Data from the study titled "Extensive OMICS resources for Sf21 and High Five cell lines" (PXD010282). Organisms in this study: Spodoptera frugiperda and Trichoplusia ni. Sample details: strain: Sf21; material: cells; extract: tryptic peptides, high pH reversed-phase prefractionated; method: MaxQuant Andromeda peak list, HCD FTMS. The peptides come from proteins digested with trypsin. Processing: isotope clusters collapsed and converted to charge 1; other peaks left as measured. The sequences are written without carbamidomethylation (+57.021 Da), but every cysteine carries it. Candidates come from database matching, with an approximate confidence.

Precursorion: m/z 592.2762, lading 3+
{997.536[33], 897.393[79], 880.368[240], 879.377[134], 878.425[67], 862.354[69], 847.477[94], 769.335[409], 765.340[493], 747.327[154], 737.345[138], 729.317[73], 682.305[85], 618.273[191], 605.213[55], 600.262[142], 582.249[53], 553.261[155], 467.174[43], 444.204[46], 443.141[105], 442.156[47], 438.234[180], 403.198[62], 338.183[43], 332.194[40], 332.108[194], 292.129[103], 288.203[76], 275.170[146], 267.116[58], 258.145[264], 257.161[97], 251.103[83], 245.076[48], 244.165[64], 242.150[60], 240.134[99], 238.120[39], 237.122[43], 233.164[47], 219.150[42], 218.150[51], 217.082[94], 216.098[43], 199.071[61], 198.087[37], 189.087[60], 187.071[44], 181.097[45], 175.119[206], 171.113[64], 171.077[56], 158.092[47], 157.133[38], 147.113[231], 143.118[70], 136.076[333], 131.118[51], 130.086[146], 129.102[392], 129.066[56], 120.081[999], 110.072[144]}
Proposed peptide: KEGESSFLQSEDYQK
Confidence in the match: firm
Alternative assignments: none
Monoisotopic mass: 1773.8057 Da | Mass error: +0.6 ppm | Share of listed intensity explained: 75% | Backbone bonds with an ion: 11 of 14 | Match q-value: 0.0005 | Precursor neutral mass: 1773.807 Da
Interpreted peaks: 120.08 (immonium F), 129.10 (y1-H2O), 130.09 (y1-NH3), 136.08 (immonium Y), 147.11 (y1), 187.07 (internal-EG), 189.09 (internal-ES-CO), 198.09 (internal-QS-H2O), 199.07 (internal-ES-H2O), 216.10 (internal-QS), 217.08 (internal-ES), 240.13 (b2-H2O), 242.15 (internal-LQ), 245.08 (internal-ED), 257.16 (y2-H2O), 258.15 (b2), 275.17 (y2), 292.13 (internal-YQ), 332.11 (internal-SED), 438.23 (y3), 444.20 (b4), 553.26 (y4), 600.26 (b6-H2O), 618.27 (b6), 682.31 (y5), 737.35 (a7), 747.33 (b7-H2O), 765.34 (b7), 769.34 (y6), 878.43 (b8), 879.38 (y7-H2O), 880.37 (y7-NH3), 897.39 (y7)